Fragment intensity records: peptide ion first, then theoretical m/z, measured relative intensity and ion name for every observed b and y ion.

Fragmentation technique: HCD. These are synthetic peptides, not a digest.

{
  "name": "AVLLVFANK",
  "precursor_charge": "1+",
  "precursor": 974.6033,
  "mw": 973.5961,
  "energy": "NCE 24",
  "moz": [261.156,284.197,332.193,397.281,479.261,496.349,578.330,643.418,691.414,714.455,804.498,828.498],
  "height": [90,240,220,680,1000,820,420,620,210,810,220,220],
  "label": ["y2","b3","y3","b4","y4","b5","y5","b6","y6","b7","y7","b8"]
}

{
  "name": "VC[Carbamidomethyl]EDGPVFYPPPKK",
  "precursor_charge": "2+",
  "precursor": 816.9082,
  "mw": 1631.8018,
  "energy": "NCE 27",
  "moz": [147.113,260.106,372.261,389.149,469.313,504.176,561.197,566.366,658.250,687.359,729.429,757.319,767.374,876.498,904.387,1067.450,1072.619,1129.641,1244.667,1373.710],
  "height": [51,385,103,103,205,154,51,1000,51,51,179,51,256,128,51,154,179,282,179,282],
  "label": ["y1","b2","y3","b3","y4","b4","b5","y5","b6","y12++","y6","b7","y13++","y7","b8","b9","y9","y10","y11","y12"]
}

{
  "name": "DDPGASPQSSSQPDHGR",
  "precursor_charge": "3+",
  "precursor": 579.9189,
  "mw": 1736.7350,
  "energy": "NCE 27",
  "moz": [231.061,291.143,369.199,385.135,456.173,485.720,543.205,581.279,598.276,641.792,677.311,705.821,709.338,754.348,796.370,970.434],
  "height": [191,238,143,48,95,48,48,667,810,619,191,619,48,1000,95,143],
  "label": ["b2","y5++","y3","b4","b5","y9++","b6","y5","y11++","y12++","y13++","y14++","y6","y15++","y7","y9"]
}

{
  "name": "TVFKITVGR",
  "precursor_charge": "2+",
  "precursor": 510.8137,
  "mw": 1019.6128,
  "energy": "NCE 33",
  "moz": [175.119,201.123,232.140,331.209,337.221,348.192,410.756,432.257,460.290,476.287,545.341,589.371,673.436,820.504,919.572],
  "height": [130,390,40,60,150,50,450,510,60,20,1000,80,540,990,10],
  "label": ["y1","b2","y2","y3","y6++","b3","y7++","y4","y8++","b4","y5","b5","y6","y7","y8"]
}

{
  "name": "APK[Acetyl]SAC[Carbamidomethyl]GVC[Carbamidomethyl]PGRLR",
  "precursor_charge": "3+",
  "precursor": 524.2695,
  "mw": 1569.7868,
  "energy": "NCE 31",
  "moz": [169.097,175.119,339.203,426.235,457.753,537.768,573.287,598.378,616.803,701.856,750.382],
  "height": [33,33,148,16,33,82,197,33,1000,705,131],
  "label": ["b2","y1","b3","b4","y8++","y9++","y10++","y5","y11++","y12++","y13++"]
}

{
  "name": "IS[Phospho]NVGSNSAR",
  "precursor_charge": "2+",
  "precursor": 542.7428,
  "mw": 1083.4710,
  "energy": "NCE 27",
  "moz": [175.119,246.156,281.090,333.188,345.680,395.133,447.231,534.263,591.284,690.353,804.396,971.394],
  "height": [40,20,50,30,30,20,50,150,1000,150,130,90],
  "label": ["y1","y2","b2","y3","y7++","b3","y4","y5","y6","y7","y8","y9"]
}

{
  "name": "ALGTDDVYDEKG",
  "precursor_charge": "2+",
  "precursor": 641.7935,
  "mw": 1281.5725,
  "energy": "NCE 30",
  "moz": [185.128,204.134,242.150,333.177,343.198,448.204,458.225,521.222,549.733,606.275,611.267,672.320,710.336,825.362,940.389,1041.437,1098.459,1211.543],
  "height": [540,140,130,180,50,190,40,20,20,50,420,10,130,150,280,130,1000,20],
  "label": ["b2","y2","b3","y3","b4","y4","b5","y9++","y10++","y11++","y5","b7","y6","y7","y8","y9","y10","y11"]
}

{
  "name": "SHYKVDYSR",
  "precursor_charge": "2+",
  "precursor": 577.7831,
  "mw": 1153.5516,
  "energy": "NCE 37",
  "moz": [175.119,225.098,388.162,425.214,534.267,540.241,639.310,767.405,930.468],
  "height": [350,1000,200,370,90,100,250,470,770],
  "label": ["y1","b2","b3","y3","y8++","y4","y5","y6","y7"]
}

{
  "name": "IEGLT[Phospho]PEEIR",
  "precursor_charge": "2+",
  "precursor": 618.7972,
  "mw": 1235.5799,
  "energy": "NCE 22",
  "moz": [175.119,243.134,288.203,300.155,413.239,417.246,497.734,562.255,594.253,643.341,824.355,937.439,949.391,994.461,1123.503],
  "height": [120,640,170,200,160,40,400,420,90,790,300,90,50,1000,50],
  "label": ["y1","b2","y2","b3","b4","y3","y8++","y9++","b5","y5","y6","y7","b8","y8","y9"]
}

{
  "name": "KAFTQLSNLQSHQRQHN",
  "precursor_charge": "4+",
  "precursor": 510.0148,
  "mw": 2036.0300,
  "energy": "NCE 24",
  "moz": [133.061,200.139,270.120,288.661,345.203,347.208,383.195,388.719,410.202,421.210,448.255,450.220,453.718,487.915,502.282,517.747,564.284,574.289,576.314,631.311,635.666,636.986,674.827,689.398,731.369,776.430,795.398,890.473],
  "height": [80,10,10,70,40,30,30,150,20,50,60,150,90,70,40,260,20,210,420,650,30,40,1000,140,300,30,20,50],
  "label": ["y1","b2","y2","b5++","b6++","b3","y9+++","b7++","y6++","y10+++","b4","y11+++","y7++","y12+++","b9++","y8++","y14+++","y9++","b5","y10++","b16+++","y16+++","y11++","b6","y12++","b7","y13++","b8"]
}

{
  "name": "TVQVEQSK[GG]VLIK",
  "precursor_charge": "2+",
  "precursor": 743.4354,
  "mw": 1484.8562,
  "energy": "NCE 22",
  "moz": [147.113,201.123,260.197,329.182,373.281,428.250,472.349,557.293,579.348,613.841,643.377,670.383,685.352,692.912,714.487,772.384,801.519,929.578,1014.521,1058.620,1113.590,1157.689,1226.674,1285.747,1339.758],
  "height": [280,200,170,550,230,220,110,140,30,40,1000,50,70,90,120,70,220,310,70,640,160,520,130,200,200],
  "label": ["y1","b2","y2","b3","y3","b4","y4","b5","y9++","b10++","y10++","b11++","b6","y11++","y5","b7","y6","y7","b8","y8","b9","y9","b10","y10","b11"]
}

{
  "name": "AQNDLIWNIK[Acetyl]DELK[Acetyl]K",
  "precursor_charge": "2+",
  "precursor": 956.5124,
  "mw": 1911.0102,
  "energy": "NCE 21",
  "moz": [147.113,200.103,314.146,317.218,429.173,430.302,542.257,559.345,655.341,674.372,841.420,844.477,856.965,883.460,920.994,955.463,957.562,1068.547,1071.604,1238.653,1257.684,1353.680,1370.768,1482.722,1483.852,1595.806,1598.879,1712.922,1765.912],
  "height": [100,90,40,120,150,80,280,100,440,180,160,300,100,30,10,50,150,130,450,60,1000,40,310,30,70,40,40,40,30],
  "label": ["y1","b2","b3","y2","b4","y3","b5","y4","b6","y5","b7","y6","y13++","b14++","y14++","b8","y7","b9","y8","b10","y9","b11","y10","b12","y11","b13","y12","y13","b14"]
}